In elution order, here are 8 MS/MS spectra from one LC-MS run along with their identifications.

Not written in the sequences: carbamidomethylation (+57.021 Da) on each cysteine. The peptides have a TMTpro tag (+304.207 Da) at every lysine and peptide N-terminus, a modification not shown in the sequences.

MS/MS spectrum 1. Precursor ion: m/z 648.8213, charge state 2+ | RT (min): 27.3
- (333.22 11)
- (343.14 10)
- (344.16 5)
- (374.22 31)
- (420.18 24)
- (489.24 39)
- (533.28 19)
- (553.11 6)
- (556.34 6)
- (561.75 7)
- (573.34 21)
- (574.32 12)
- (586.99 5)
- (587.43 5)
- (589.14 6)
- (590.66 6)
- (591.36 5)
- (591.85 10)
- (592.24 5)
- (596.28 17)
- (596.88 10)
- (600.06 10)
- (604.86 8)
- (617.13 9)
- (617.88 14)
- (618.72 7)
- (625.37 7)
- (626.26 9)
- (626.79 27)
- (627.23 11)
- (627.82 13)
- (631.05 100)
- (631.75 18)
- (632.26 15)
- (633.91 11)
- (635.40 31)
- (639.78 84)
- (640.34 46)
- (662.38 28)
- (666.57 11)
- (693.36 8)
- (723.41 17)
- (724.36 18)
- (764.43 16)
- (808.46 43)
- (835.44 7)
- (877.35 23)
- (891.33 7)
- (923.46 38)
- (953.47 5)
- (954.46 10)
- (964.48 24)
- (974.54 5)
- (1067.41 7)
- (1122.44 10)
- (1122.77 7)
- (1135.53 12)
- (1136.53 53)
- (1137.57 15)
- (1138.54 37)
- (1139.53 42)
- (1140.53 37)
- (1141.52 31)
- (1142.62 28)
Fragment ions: 333.22 (y3 +ASR), 533.28 (y5 +AE), 662.38 (y6 +E), 891.33 (y8 +ND), 635.40 (b3 +TND), 764.43 (b4 +E), 835.44 (b5 +A), 964.48 (b6 +E), 1122.44 (b8 +AS), 639.78 (prec-H2O(2+))
Best match: TNDEAEASR
Probability: 0.99
Mass error: +0.2 ppm | Neutral mass: 1295.628 Da | Order not fixed by the main ion series: N2-D3, A7-S8

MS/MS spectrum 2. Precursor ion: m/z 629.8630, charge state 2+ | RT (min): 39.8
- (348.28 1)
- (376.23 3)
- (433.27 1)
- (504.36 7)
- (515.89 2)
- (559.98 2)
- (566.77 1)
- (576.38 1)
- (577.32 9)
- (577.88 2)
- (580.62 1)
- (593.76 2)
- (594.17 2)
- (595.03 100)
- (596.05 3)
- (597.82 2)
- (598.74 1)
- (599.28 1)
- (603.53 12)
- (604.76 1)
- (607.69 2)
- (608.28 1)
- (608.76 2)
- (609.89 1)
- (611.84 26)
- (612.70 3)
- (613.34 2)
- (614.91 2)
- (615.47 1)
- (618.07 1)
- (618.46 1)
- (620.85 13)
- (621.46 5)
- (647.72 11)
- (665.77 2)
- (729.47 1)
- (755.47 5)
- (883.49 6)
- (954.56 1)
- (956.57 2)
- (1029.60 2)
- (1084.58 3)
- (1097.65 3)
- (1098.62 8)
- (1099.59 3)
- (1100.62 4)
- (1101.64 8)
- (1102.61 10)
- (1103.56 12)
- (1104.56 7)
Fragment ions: 755.47 (y6), 883.49 (y8 +GA), 376.23 (b1 +A), 504.36 (b3 +GA), 729.47 (b5 +PQ), 956.57 (b7 +NL), 1084.58 (b8 +Q), 620.85 (prec-H2O(2+))
Best match: AGAPQNLQR
Probability: 0.90
Mass error: +0.0 ppm | From protein: L-glutamate gamma-semialdehyde dehydrogenase (KY5_5680, A0A291QGL3) | Neutral mass: 1257.711 Da | Order not fixed by the main ion series: G2-A3, P4-Q5, N6-L7

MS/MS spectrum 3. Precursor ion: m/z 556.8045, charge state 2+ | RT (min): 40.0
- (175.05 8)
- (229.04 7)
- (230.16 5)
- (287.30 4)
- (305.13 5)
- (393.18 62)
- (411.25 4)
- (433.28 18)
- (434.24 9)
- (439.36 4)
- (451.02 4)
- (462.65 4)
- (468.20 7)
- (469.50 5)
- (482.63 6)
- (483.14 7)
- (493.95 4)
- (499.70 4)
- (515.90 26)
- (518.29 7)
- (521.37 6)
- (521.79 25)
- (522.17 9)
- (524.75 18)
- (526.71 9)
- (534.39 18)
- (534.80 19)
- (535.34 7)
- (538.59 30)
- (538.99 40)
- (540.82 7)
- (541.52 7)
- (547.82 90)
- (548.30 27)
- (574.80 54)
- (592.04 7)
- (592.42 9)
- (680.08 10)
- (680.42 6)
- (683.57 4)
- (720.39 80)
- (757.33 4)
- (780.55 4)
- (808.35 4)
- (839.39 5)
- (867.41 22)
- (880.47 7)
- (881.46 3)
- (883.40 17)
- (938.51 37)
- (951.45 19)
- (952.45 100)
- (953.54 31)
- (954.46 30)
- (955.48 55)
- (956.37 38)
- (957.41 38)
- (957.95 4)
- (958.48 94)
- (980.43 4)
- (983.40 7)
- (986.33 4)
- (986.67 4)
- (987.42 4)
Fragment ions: 175.05 (y1 +R), 393.18 (y3 +FA), 522.17 (y4 +E), 680.08 (y6 +TG), 433.28 (b1 +Q), 534.39 (b2 +T), 720.39 (b4 +GE), 867.41 (b5 +F), 938.51 (b6 +A), 229.04 (y2-NH3), 547.82 (prec-H2O(2+))
Best match: QTGEFAR
Probability: 0.99
Mass error: -0.2 ppm | From protein: Ribose ABC transport system, periplasmic ribose-binding protein RbsB (KY5_7372c, A0A291QKP0) | Neutral mass: 1111.594 Da | Order not fixed by the main ion series: none

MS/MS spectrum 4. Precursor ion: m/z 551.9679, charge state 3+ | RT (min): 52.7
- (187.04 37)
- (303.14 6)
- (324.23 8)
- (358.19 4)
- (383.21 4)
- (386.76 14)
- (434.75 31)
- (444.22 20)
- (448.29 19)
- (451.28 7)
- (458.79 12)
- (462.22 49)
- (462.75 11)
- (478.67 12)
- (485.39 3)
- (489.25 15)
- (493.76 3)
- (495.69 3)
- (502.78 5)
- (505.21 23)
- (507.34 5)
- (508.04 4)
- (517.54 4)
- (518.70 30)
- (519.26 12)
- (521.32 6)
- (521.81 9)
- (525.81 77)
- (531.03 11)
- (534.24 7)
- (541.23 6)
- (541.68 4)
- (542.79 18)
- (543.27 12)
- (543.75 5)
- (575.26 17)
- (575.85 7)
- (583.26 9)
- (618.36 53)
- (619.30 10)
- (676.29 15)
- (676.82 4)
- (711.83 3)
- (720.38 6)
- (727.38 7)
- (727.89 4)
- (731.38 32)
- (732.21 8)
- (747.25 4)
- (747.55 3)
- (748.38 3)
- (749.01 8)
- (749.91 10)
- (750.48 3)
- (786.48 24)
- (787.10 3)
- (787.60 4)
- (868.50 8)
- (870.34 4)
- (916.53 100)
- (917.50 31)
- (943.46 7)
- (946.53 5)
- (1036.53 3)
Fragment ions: 303.14 (y3 +AGR), 489.25 (y5 +GE), 731.38 (y7 +LE), 868.50 (y8 +H), 434.75 (y8(2+)), 575.26 (y11(2+) +LPA), 505.21 (b2 +AE), 786.48 (b5 +LPA), 462.22 (b6(2+) +H), 583.26 (b8(2+) +LE), 676.29 (b10(2+) +GE), 711.83 (b11(2+) +A), 518.70 (y10(2+) or b7(2+)), 618.36 (b3 or y6), 732.21 (y7 13C)
Best match: AELPAHLEGEAGR
Probability: 0.99
Mass error: +0.7 ppm | From protein: Organic hydroperoxide resistance protein (KY5_6067c, A0A291QI15) | Neutral mass: 1652.882 Da | Order not fixed by the main ion series: A1-E2, L3-A5, L7-E8, G9-E10, G12-R13

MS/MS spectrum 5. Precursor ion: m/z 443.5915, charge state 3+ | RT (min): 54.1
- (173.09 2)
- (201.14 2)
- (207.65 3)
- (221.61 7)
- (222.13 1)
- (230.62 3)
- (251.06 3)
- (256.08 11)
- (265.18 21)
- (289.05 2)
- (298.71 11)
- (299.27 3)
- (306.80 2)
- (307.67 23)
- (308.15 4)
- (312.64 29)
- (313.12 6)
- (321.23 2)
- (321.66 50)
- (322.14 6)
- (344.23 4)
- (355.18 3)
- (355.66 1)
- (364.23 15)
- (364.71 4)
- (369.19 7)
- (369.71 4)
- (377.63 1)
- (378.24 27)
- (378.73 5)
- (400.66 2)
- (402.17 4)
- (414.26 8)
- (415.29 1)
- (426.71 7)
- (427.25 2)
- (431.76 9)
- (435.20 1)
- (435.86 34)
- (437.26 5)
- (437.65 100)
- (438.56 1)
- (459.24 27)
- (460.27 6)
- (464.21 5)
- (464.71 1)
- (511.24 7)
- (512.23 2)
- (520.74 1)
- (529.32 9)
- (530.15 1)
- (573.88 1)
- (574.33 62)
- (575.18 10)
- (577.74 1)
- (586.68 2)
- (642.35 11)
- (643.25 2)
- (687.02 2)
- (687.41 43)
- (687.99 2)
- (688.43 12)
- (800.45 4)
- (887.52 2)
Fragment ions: 402.17 (y3 +INR), 459.24 (y4 +G), 574.33 (y5 +D), 687.41 (y6 +I), 344.23 (y6(2+)), 800.45 (y7 +L), 887.52 (y8 +S), 529.32 (b2 +HS), 265.18 (b2(2+)), 642.35 (b3 +L), 321.66 (b3(2+)), 378.24 (b4(2+) +I), 435.86 (b5(2+) +D), 464.21 (b6(2+) +G), 414.26 (a1), 437.65 (prec-H2O(3+)), 460.27 (y4 13C), 530.15 (b2 13C), 575.18 (y5 13C), 643.25 (b3 13C)
Best match: HSLIDGINR
Probability: 0.99
Mass error: -0.5 ppm | From protein: Adenosylhomocysteinase (ahcY, A0A291Q9P7) | Neutral mass: 1327.753 Da | Order not fixed by the main ion series: I7-R9

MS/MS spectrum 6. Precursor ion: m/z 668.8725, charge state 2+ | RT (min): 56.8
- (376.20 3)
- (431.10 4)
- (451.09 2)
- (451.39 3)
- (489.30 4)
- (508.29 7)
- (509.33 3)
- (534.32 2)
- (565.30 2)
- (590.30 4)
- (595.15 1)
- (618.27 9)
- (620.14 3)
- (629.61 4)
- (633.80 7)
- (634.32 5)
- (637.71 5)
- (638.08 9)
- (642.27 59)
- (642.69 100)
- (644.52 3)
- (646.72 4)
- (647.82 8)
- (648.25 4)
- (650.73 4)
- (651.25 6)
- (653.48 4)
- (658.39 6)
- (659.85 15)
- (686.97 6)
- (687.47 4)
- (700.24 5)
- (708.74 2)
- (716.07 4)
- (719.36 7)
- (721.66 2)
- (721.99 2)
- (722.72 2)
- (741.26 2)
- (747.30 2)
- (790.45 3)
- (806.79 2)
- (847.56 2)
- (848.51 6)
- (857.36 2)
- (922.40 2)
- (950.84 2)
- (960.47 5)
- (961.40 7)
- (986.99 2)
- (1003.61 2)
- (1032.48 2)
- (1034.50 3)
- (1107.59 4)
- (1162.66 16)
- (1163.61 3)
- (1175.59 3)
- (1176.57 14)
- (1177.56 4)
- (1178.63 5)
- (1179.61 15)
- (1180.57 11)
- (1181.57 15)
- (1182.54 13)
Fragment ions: 618.27 (y6), 848.51 (y8 +TE), 961.40 (y9 +L), 376.20 (b1 +A), 489.30 (b2 +L), 590.30 (b3 +T), 719.36 (b4 +E), 790.45 (b5 +A), 847.56 (b6 +G), 960.47 (b7 +L), 1162.66 (b9 +SD), 659.85 (prec-H2O(2+)), 1163.61 (b9 13C)
Best match: ALTEAGLSDR
Probability: 0.90
Mass error: -1.1 ppm | From protein: Metal-dependent HD superfamily phosphohydrolase (KY5_3652, A0A291QA51) | Neutral mass: 1335.730 Da | Order not fixed by the main ion series: S8-D9

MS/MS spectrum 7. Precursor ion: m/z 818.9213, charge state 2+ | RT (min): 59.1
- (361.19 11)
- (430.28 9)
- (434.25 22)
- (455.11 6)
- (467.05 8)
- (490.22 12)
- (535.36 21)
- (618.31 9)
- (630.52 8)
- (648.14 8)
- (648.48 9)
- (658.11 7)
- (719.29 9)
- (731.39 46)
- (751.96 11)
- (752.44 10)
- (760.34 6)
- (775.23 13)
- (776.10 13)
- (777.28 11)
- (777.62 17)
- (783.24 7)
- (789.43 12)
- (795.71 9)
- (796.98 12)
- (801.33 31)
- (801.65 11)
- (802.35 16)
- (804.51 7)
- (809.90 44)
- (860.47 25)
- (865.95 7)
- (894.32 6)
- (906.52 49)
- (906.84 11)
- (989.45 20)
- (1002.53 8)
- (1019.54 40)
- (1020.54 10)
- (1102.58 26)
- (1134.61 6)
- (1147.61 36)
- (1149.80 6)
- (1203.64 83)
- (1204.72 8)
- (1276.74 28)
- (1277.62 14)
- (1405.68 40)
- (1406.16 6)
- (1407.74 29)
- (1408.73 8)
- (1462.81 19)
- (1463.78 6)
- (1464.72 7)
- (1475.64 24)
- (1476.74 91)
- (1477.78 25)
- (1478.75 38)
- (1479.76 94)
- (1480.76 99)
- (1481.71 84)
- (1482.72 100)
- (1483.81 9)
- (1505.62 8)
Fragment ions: 361.19 (y3 +EGR), 490.22 (y4 +E), 618.31 (y5 +Q), 731.39 (y6 +L), 860.47 (y7 +E), 989.45 (y8 +E), 1102.58 (y9 +I), 1203.64 (y10 +T), 434.25 (b1 +E), 535.36 (b2 +T), 648.48 (b3 +I), 777.62 (b4 +E), 906.52 (b5 +E), 1019.54 (b6 +L), 1147.61 (b7 +Q), 1276.74 (b8 +E), 1405.68 (b9 +E), 1462.81 (b10 +G), 630.52 (b3-H2O), 1002.53 (b6-NH3), 809.90 (prec-H2O(2+)), 1020.54 (b6 13C), 1204.72 (y10 13C), 1277.62 (b8 13C), 1463.78 (b10 13C)
Best match: ETIEELQEEGR
Probability: 0.99
Mass error: +0.3 ppm | From protein: Phosphoglycolate phosphatase protein (KY5_3000c, A0A291Q8Y1) | Neutral mass: 1635.828 Da | Order not fixed by the main ion series: none

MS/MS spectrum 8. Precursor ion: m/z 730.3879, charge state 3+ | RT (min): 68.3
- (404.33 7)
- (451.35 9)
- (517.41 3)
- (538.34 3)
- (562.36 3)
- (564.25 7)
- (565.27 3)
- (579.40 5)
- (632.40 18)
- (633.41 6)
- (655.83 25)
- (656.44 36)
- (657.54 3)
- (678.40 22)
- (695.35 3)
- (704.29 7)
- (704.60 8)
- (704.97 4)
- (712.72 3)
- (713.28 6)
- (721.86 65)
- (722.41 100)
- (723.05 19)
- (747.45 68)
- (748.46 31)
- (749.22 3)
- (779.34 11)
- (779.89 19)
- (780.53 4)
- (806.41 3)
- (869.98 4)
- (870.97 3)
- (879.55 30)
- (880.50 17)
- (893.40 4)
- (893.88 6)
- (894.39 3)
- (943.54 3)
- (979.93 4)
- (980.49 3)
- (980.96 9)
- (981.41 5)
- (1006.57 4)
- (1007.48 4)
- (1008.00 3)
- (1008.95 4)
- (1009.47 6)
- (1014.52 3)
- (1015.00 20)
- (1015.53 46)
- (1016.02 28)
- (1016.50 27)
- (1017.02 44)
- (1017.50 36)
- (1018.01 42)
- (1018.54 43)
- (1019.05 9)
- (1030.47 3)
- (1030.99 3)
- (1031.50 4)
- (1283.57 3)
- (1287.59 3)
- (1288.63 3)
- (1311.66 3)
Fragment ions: 451.35 (y1 +K), 579.40 (y2 +Q), 879.55 (y5 +GGW), 721.86 (y9(2+)), 779.34 (y10(2+) +D), 404.33 (b1 +V), 517.41 (b2 +L), 632.40 (b3 +D), 747.45 (b4 +D), 655.83 (b8(2+)), 869.98 (b12(2+)), 633.41 (b3 13C), 748.46 (b4 13C), 880.50 (y5 13C)
Best match: VLDDYREDGGWQK
Probability: 0.99
Mass error: +0.4 ppm | From protein: Sugar-binding protein (KY5_2806, A0A291Q8S0) | Neutral mass: 2188.142 Da | Order not fixed by the main ion series: Y5-D8, G9-W11

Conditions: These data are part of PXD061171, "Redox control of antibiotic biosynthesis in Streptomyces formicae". The sample originates from Streptomyces formicae. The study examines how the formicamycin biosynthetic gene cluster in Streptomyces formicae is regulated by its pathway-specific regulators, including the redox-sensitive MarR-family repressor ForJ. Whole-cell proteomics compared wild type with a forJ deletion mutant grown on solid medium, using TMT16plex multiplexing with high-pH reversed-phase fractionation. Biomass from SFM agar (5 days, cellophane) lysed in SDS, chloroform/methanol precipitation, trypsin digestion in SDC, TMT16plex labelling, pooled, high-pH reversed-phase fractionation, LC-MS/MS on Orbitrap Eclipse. Experimental condition: material: whole-cell biomass; medium: SFM agar; time: 5 days growth. Proteins were cut into peptides with trypsin. Instrument = Orbitrap Eclipse; fragmentation = CID. Low-resolution MS/MS; allow 0.5 m/z on fragment masses.